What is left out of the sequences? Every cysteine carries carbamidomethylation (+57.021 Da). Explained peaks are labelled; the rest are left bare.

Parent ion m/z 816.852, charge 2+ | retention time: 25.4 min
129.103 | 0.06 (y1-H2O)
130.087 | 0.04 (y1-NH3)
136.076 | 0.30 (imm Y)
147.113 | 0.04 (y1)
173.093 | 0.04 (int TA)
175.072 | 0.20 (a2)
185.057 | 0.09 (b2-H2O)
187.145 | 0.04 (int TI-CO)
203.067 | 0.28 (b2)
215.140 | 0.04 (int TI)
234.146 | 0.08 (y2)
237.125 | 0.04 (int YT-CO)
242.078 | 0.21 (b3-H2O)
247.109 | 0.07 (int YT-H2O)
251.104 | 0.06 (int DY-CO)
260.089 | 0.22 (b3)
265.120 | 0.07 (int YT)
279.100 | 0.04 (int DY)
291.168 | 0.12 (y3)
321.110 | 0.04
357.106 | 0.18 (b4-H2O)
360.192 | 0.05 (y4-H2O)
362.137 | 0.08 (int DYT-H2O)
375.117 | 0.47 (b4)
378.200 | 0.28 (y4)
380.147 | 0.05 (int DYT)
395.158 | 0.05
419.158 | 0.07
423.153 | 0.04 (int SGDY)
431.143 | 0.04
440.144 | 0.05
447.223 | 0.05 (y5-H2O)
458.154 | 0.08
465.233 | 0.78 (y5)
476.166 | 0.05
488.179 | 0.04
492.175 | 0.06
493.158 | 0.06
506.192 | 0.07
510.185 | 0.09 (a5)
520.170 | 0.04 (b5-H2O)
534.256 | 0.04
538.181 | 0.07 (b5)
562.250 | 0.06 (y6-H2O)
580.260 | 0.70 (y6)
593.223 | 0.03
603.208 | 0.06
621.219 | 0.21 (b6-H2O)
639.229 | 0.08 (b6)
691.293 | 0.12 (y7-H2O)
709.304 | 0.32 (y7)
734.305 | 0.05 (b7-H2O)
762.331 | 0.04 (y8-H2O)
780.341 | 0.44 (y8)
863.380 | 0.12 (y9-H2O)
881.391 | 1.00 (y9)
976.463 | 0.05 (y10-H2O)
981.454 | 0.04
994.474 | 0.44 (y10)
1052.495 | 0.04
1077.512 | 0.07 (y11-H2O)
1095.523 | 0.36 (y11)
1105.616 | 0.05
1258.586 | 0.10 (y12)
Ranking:
1. DSGDYTITAEN[Deamidated]SSGSK (confidence 99%)
Modified residues: deamidation on N11
Calculated mass: 1631.6799 Da
Backbone bonds with an ion: 14 of 15
Residues the ladder does not order: D1-S2

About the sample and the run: Source species: Homo sapiens. Experimental condition: clinical group: histologically normal; time: adult; material: heart; extract: basic reversed-phase peptide fractionation; method: basic reversed-phase fractionation, LTQ Orbitrap Velos; fraction: 20. Proteins were cut into peptides with trypsin. How were the ions fragmented? By HCD.